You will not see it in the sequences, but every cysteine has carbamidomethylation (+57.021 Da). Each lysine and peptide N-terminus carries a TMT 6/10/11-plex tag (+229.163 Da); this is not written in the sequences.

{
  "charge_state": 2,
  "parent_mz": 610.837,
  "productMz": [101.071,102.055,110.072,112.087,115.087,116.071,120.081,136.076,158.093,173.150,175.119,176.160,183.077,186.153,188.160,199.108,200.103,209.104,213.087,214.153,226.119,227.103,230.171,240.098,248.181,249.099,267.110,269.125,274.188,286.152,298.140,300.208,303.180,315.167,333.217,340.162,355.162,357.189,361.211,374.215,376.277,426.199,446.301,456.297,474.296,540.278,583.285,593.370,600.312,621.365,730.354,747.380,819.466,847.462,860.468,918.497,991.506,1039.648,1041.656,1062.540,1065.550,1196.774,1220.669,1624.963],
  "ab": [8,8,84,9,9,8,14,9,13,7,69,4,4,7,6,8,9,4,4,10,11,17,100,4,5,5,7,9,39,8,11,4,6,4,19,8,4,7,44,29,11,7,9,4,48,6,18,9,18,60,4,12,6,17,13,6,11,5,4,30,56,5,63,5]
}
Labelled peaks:
y1: 175.119
y2: 303.180
y3: 374.215
y5: 600.312
y6: 747.380
y7: 860.468
b1: 361.211
b2: 474.296
b3: 621.365
b5: 847.462
b6: 918.497
y1-NH3: 158.093
y2-NH3: 286.152
y3-NH3: 357.189
y5-NH3: 583.285
y6-NH3: 730.354
a1: 333.217
a2: 446.301
a3: 593.370
a5: 819.466
precursor: 1220.669
internal PEA: 298.140
internal PEAQ: 426.199
immonium Q: 101.071
immonium E: 102.055
immonium R-NH3: 112.087
immonium F: 120.081
cleaved tag: 230.171
First choice: MLFPEAQR (confidence 99%)
Modifications: only the fixed ones
Chemical formula: C52[13C]4H90N13[15N]O14S
Calculated mass: 1219.6586 Da
Matched intensity: 60%
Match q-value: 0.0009
Organism: Homo sapiens

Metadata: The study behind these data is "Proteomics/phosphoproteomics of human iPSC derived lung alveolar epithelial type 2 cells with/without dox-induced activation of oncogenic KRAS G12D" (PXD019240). Species: Homo sapiens. Conditions of this sample: strain: iPSC line with NKX2-1 GFP and SFTPC tdTomato reporters; material: iPSC-derived alveolar epithelial type 2 cells; genotype: doxycycline-inducible KRAS G12D in AAVS1; extract: whole proteome; tmt mix: doxycycline vs vehicle. The enzyme used for digestion was trypsin. Acquisition instrument: Q Exactive HF-X. The peak lists were processed by MaxQuant, which moves fragments of known charge to their 1+ m/z.